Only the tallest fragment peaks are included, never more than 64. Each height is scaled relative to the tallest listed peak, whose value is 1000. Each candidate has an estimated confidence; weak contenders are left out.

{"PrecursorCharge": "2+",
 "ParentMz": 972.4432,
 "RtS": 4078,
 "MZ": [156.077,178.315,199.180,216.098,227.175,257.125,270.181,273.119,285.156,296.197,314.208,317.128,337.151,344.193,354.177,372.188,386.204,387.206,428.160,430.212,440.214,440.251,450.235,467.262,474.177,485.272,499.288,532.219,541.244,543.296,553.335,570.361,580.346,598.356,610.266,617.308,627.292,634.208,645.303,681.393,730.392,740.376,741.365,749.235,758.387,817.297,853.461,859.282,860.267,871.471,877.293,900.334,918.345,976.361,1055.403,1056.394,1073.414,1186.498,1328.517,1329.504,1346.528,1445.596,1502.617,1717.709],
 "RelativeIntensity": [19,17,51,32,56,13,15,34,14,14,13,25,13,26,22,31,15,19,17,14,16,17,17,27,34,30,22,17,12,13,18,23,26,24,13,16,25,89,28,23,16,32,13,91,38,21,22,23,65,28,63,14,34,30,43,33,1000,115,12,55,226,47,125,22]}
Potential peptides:
  LLSQGVC[Carbamidomethyl]IPVQDC[Carbamidomethyl]GC[Carbamidomethyl]TH (0.99)
PTMs: carbamidomethylation on C7, carbamidomethylation on C13 and carbamidomethylation on C15; Molecular formula: C79H130N24O27S3; Precursor mass error: +1.0 ppm; From protein: IgGFc-binding protein (FCGBP, Q9Y6R7); Neutral mass: 1942.872 Da; Specificity: one end was not made by the enzyme
Marked peaks: 1073.41 y9, 1346.53 y11, 1502.62 y13, 1186.50 y10, 749.24 y6, 634.21 y5, 860.27 y7-NH3, 877.29 y7, 227.18 b2, 1329.50 y11-NH3, 199.18 a2, 1445.60 y12, 1055.40 y9-H2O, 758.39 b7, 474.18 y4, 273.12 SQG internal, 1056.39 y9-NH3, 740.38 b7-H2O, 216.10 SQ internal, 372.19 SQGV internal, 976.36 y8, 871.47 b8, 580.35 b6-H2O, 317.13 GVC[Carbamidomethyl] internal, 598.36 b6, 570.36 a6, 859.28 y7-H2O, 499.29 b5, 1717.71 y15, 853.46 b8-H2O, 156.08 y1, 440.21 PVQD internal, 730.39 a7, 386.20 LSQG internal, 285.16 QGV internal, 296.20 b3-H2O, 430.21 GVC[Carbamidomethyl]I internal, 257.13 y2, 314.21 b3, 741.37 b7-NH3, 1328.52 y11-H2O

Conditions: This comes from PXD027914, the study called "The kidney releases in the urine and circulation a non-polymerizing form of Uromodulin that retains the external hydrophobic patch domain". The sample was sourced from Homo sapiens. Recorded for this sample: method: Orbitrap Fusion Lumos, chymotrypsin digest, EThcD. The digesting enzyme was chymotrypsin. Fragmentation method: HCD.